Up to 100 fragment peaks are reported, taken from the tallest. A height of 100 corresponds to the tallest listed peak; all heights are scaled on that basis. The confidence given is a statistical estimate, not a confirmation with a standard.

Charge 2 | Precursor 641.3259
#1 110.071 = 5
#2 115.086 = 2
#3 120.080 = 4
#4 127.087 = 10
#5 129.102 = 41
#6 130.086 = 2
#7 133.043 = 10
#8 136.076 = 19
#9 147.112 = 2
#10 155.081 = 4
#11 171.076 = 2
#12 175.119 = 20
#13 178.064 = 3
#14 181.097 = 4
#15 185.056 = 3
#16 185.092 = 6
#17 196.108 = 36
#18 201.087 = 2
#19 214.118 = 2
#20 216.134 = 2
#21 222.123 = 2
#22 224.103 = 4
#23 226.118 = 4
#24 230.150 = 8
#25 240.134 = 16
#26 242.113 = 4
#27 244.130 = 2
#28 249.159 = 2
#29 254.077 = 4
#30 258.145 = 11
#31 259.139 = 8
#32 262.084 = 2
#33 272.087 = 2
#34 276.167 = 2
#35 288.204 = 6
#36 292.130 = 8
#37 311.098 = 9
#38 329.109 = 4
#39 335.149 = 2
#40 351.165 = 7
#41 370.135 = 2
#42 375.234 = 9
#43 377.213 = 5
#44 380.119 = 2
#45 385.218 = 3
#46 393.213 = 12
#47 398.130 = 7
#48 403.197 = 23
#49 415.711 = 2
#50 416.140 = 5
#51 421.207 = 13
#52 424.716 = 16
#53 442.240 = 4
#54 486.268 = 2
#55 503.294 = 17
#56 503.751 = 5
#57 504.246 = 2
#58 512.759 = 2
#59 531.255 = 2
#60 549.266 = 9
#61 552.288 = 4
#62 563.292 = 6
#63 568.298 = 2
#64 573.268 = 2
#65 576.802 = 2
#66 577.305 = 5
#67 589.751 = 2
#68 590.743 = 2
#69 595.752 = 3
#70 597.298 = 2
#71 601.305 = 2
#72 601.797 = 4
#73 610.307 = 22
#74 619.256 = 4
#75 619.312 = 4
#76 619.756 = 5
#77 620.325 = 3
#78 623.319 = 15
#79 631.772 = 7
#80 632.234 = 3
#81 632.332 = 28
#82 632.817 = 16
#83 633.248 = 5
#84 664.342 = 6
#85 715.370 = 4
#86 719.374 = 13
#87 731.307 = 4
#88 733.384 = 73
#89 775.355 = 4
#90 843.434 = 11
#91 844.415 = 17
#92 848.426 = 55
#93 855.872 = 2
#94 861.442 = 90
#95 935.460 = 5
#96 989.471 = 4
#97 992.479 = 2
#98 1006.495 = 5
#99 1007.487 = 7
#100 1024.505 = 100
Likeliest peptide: [Formyl]-TKYQTEQSLR - 0.70 / T[Formyl]KYQTEQSLR - 0.15 / TK[Formyl]YQTEQSLR - 0.10
The fragments leave the site open.
Protein: Keratin, type I cuticular Ha3-II (KRT33B, Q14525); Residues: 143-152; Neutral mass: 1280.637 Da
Annotation (first sequence): 136.08 is Y immonium | 175.12 is y1 | 230.15 is a2 | 240.13 is b2-H2O | 258.15 is b2 | 288.20 is y2 | 292.13 is internal YQ | 375.23 is y3 | 393.21 is a3 | 403.20 is b3-H2O | 421.21 is b3 | 486.27 is y4-NH3 | 503.29 is y4 | 503.75 is y8-H2O(2+) | 504.25 is y8-NH3(2+) | 512.76 is y8(2+) | 531.26 is b4-H2O | 549.27 is b4 | 576.80 is y9(2+) | 632.33 is y5 | 632.82 is parent-NH3(2+) | 715.37 is y6-H2O | 733.38 is y6 | 843.43 is y7-H2O | 844.42 is y7-NH3 | 861.44 is y7 | 1006.50 is y8-H2O | 1007.49 is y8-NH3 | 1024.51 is y8

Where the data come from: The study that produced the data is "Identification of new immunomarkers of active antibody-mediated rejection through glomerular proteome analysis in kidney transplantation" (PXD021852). The sample analysed here came from Homo sapiens. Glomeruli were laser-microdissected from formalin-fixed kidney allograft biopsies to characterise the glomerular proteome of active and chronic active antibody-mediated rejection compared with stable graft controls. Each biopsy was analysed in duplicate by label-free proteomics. Conditions of this sample: material: laser-microdissected glomeruli from FFPE kidney allograft biopsy. Proteins were cut into peptides with trypsin. Instrument: Orbitrap Fusion Lumos.